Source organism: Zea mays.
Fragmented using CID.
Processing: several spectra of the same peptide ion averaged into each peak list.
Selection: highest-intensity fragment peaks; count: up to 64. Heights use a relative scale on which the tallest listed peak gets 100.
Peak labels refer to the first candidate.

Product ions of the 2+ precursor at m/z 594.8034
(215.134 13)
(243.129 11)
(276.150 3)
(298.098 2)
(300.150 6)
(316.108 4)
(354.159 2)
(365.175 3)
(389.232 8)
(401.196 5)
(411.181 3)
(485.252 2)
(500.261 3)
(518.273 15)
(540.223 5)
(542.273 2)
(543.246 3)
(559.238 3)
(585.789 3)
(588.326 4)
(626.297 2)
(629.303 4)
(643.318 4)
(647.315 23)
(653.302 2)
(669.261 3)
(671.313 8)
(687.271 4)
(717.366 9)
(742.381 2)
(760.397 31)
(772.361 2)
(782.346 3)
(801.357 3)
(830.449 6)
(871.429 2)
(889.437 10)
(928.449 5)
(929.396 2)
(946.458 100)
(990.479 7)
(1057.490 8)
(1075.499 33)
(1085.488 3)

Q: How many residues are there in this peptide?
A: Residues: 10.

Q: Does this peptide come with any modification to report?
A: No, none to report.

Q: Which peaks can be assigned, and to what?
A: 215.134 is a2 | 243.129 is b2 | 276.150 is y2 | 298.098 is internal EGE-H2O | 300.150 is b3 | 316.108 is internal EGE | 389.232 is y3 | 411.181 is b4-H2O | 485.252 is internal LEEL | 500.261 is y4-H2O | 518.273 is y4 | 542.273 is b5 | 585.789 is precursor-H2O 2+ | 629.303 is y5-H2O | 643.318 is a6 | 647.315 is y5 | 653.302 is b6-H2O | 671.313 is b6 | 742.381 is y6-H2O | 760.397 is y6 | 782.346 is b7-H2O | 871.429 is y7-H2O | 889.437 is y7 | 928.449 is y8-H2O | 946.458 is y8 | 1057.490 is y9-H2O | 1075.499 is y9

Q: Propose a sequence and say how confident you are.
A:
#1 LEGELEELEK, probability 0.99

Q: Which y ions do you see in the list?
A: y2, y3, y4, y5, y6, y7, y8 and y9.

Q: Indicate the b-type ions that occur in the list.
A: b2, b3, b5 and b6.